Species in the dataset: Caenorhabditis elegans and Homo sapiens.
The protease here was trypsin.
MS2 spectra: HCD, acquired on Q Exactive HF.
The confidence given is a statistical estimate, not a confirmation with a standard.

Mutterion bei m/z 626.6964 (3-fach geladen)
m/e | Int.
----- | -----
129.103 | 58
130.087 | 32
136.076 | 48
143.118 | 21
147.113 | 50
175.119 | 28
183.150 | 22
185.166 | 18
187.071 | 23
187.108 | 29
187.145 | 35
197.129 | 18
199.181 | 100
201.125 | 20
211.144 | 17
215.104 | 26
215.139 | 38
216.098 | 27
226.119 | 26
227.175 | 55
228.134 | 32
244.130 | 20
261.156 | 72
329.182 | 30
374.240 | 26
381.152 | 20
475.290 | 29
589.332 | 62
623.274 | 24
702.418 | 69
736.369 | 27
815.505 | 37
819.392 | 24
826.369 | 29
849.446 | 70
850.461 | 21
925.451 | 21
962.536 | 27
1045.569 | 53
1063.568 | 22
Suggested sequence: ILIEHGADLTLLNTLNK - confident
Modified residues: none
Theoretical neutral mass: 1877.0622 Da
Precursor mass error: +2.7 ppm
Matched intensity: 71%
Bonds covered: 10 of 16
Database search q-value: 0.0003
Order not fixed by the main ion series: I3-D8
Matched peaks: 199.181 is a(2) | 261.156 is y(2) | 849.446 is b(8) | 702.418 is y(6) | 589.332 is y(5) | 129.103 is y(1)-H2O | 227.175 is b(2) | 1045.569 is b(10)-H2O | 147.113 is y(1) | 215.139 is LT internal | 815.505 is y(7) | 187.145 is LT-CO internal | 228.134 is LN internal | 130.087 is y(1)-NH3 | 329.182 is LNT internal | 475.290 is y(4) | 962.536 is b(9) | 216.098 is NT internal | 374.240 is y(3) | 187.071 is AD internal | 1063.568 is b(10) | 244.130 is y(2)-NH3 | 381.152 is HGAD internal | 197.129 is LT-H2O internal